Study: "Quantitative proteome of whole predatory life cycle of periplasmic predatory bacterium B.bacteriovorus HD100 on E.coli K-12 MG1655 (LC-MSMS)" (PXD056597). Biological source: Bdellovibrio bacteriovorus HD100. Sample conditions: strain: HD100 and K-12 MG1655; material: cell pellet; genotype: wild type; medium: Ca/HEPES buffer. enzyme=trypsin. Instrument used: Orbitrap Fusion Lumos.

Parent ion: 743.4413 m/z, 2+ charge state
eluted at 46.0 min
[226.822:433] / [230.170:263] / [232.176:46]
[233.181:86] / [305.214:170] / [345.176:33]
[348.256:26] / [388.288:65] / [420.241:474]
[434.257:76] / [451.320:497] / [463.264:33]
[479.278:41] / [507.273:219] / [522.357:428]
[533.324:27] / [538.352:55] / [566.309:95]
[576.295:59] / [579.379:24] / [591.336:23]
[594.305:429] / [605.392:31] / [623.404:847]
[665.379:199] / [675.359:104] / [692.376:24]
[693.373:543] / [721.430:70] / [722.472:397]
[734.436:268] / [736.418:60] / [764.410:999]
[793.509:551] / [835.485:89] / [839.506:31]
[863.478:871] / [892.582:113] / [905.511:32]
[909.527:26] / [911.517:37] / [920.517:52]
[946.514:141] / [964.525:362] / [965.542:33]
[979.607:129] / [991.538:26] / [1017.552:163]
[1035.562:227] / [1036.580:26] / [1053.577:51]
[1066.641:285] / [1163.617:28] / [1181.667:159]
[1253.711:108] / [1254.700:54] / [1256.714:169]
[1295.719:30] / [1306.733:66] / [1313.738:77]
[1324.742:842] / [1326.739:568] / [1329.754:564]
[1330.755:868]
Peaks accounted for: {"451.320": "y1 +K(tmtpro)", "522.357": "y2 +A", "623.404": "y3 +T", "722.472": "y4 +V", "793.509": "y5 +A", "892.582": "y6 +V", "979.607": "y7 +S", "1066.641": "y8 +S", "420.241": "b1 +(tmtpro)-D", "507.273": "b2 +S", "594.305": "b3 +S", "693.373": "b4 +V", "764.410": "b5 +A", "863.478": "b6 +V", "964.525": "b7 +T", "1035.562": "b8 +A", "605.392": "y3-H2O", "576.295": "b3-H2O", "675.359": "b4-H2O", "946.514": "b7-H2O", "1017.552": "b8-H2O", "479.278": "a2", "566.309": "a3", "665.379": "a4", "736.418": "a5", "835.485": "a6", "734.436": "p-H2O^2+", "345.176": "int. SSVA", "305.214": "tag ion"}
Likeliest peptide: (tmtpro)-DSSVAVTAK(tmtpro) (confidence 99%)
Calculated mass: 1484.8696 Da | Mass error: -1.0 ppm | Intensity explained: 63% | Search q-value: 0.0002 | From protein: Uncharacterized protein (Bd2229, Q6MKZ7) | Residues whose order the peaks leave open: none